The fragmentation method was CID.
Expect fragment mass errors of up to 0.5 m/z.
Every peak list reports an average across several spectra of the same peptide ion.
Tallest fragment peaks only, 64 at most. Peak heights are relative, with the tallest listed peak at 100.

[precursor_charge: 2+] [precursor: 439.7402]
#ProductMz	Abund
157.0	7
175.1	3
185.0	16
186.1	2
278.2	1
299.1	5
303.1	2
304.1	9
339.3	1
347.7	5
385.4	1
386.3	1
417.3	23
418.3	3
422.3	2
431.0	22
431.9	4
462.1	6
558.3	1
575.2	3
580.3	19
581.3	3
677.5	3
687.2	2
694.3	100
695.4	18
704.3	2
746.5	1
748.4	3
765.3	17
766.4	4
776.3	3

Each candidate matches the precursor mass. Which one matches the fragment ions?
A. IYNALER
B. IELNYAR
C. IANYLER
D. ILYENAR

The peptide is IANYLER (C). The counts of b and y ions that match are 7 for A, 3 for B, 12 for C and 3 for D.

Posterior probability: 0.99
Peak annotations: 175.1 -> y1, 185.0 -> b2, 299.1 -> b3, 304.1 -> y2, 347.7 -> y5^2, 417.3 -> y3, 418.3 -> y3 isotope, 431.0 -> prec-H2O^2, 462.1 -> b4, 575.2 -> b5, 580.3 -> y4, 581.3 -> y4 isotope, 694.3 -> y5, 695.4 -> y5 isotope, 704.3 -> b6, 748.4 -> y6-NH3, 765.3 -> y6, 766.4 -> y6 isotope